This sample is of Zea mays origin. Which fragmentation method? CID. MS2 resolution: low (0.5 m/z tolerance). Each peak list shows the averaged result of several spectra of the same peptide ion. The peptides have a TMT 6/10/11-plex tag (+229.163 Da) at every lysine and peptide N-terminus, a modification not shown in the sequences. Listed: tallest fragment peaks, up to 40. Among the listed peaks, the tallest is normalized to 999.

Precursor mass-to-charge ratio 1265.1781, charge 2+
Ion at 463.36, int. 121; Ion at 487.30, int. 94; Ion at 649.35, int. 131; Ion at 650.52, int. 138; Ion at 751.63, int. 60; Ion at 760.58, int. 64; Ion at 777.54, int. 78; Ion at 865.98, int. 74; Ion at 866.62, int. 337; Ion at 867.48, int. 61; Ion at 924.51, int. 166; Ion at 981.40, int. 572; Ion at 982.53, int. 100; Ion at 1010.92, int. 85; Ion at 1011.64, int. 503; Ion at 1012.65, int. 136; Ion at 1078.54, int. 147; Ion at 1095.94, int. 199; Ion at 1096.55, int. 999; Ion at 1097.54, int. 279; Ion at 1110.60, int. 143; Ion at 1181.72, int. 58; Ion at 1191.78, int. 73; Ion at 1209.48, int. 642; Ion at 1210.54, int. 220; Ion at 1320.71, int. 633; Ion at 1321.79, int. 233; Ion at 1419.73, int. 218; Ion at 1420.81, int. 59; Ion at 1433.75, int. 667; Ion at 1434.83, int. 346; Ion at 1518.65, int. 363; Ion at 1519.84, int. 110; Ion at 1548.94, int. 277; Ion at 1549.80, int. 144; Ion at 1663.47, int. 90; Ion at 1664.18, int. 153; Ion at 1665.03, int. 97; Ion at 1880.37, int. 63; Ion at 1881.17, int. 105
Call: SLGYTDDDLPLVSFQSVSK
Assignment confidence: high
Next best: none found
Molecular formula: C108[13C]8H183N23[15N]2O37
Matched intensity: 94%
Bonds covered: 13 of 18
Residues the ladder does not order: S1-G3, P10-L11, S16-V17, S18-K19
Fragment ions:
463.36	y2
487.30	b3
649.35	y4
650.52	b4
751.63	b5
760.58	y5-NH3
777.54	y5
866.62	b6
867.48	b6+i
924.51	y6
981.40	b7
982.53	b7+i
1011.64	y7
1012.65	y7+i
1078.54	b8-H2O
1096.55	b8
1097.54	b8+i
1110.60	y8
1181.72	a9
1191.78	b9-H2O
1209.48	b9
1210.54	b9+i
1320.71	y10
1321.79	y10+i
1419.73	b11
1420.81	b11+i
1433.75	y11
1434.83	y11+i
1518.65	b12
1519.84	b12+i
1548.94	y12
1549.80	y12+i
1664.18	y13
1665.03	y13+i
1881.17	b15